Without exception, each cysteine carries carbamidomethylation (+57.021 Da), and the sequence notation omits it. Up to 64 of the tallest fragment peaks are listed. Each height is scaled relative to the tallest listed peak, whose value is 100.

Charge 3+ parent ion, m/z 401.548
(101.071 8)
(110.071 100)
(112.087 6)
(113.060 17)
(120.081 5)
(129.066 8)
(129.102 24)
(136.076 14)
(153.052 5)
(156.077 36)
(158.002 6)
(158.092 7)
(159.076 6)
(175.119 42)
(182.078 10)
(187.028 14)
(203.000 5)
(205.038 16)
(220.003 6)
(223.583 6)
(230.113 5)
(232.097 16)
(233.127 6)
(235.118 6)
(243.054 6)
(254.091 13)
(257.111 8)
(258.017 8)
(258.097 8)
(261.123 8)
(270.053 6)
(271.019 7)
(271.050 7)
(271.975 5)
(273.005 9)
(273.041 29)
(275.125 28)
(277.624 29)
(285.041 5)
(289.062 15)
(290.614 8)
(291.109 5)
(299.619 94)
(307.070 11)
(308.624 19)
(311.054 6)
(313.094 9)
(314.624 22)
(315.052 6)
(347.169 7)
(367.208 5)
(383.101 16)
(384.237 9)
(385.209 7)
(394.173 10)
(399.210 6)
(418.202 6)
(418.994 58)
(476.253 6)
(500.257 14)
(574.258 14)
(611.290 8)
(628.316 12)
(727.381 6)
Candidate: KSPYVQTSHR (0.99)
Modified residues: none | Chemical formula: C52H83N17O16 | Theoretical neutral mass: 1201.6204 Da | Bond coverage: 5 of 9 | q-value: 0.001 | Precursor neutral mass: 1201.622 Da
Ions assigned: [(110.071, "immonium H"), (175.119, "y1"), (500.257, "y4"), (136.076, "immonium Y"), (628.316, "y5"), (611.290, "y5-NH3"), (101.071, "immonium Q"), (158.092, "y1-NH3"), (399.210, "y3"), (727.381, "y6"), (476.253, "b4"), (112.087, "immonium R-NH3"), (230.113, "b4-NH3²⁺")]

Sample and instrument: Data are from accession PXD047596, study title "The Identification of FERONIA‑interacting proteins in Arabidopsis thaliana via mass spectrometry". Sample organism: Arabidopsis thaliana. The digesting enzyme was trypsin. Instrument = Q Exactive HF-X; fragmentation = HCD.